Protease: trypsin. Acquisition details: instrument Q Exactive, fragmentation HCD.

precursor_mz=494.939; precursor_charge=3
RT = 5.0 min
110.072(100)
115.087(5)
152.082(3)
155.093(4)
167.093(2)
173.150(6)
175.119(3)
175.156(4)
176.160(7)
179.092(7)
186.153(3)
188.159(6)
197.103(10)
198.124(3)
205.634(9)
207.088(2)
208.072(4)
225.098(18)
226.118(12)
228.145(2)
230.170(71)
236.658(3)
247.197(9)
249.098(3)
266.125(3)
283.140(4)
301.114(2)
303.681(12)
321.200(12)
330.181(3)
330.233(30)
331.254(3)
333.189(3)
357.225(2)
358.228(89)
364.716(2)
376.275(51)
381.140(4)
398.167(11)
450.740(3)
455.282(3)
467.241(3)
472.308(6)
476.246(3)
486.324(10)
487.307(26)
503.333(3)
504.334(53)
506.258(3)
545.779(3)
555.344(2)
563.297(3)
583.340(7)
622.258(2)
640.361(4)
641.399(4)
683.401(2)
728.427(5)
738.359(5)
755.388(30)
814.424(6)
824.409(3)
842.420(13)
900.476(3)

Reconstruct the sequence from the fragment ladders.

For precursor m/z 494.939 and charge 3+: neutral mass 1481.795 Da.

Start at 19.018 (water plus a proton) and follow the y series from the C-terminus:
y1 376.275: +357.257 = K(+229.16)
y2 504.334: +128.059 = Q
y3 641.399: +137.065 = H
y4 728.427: +87.028 = S
y6 900.476: +172.049 = a gap that fits D + G (order open)
Delta (MH+ - last y): 582.33 = a stretch of undetermined residues

Take a proton (1.007) as the start and read the b series from the N-terminus:
b1 358.228: +357.221 = Q with the terminal +229.16
b2 455.282: +97.054 = P
b3 583.340: +128.058 = Q
b4 640.361: +57.021 = G
b5 755.388: +115.027 = D
b6 842.420: +87.032 = S
What remains between the final b ion and the whole peptide (MH+, less water)? 622.37 = a stretch of undetermined residues

[TMT6plex]-QPQGDSHQK[TMT6plex], calculated mass 1481.799 Da, is the peptide that was matched.

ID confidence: confident
Annotation: {"110.072": "Imm-H", "197.103": "int SH-CO", "198.124": "int PQ-CO", "207.088": "int SH-H2O", "225.098": "int SH", "226.118": "int PQ", "230.170": "whole tag", "266.125": "int HQ", "283.140": "int PQG", "301.114": "int QGD", "321.200": "y3++", "330.233": "a1+", "358.228": "b1+", "364.716": "y4++", "376.275": "y1+", "398.167": "int PQGD", "450.740": "y6++", "455.282": "b2+", "486.324": "y2-H2O+", "487.307": "y2-NH3+", "504.334": "y2+", "506.258": "y7-NH3++", "555.344": "a3+", "563.297": "y8++", "583.340": "b3+", "622.258": "int PQGDSH", "640.361": "b4+", "641.399": "y3+", "728.427": "y4+", "738.359": "b5-NH3+", "755.388": "b5+", "814.424": "a6+", "824.409": "b6-H2O+", "842.420": "b6+", "900.476": "y6+"}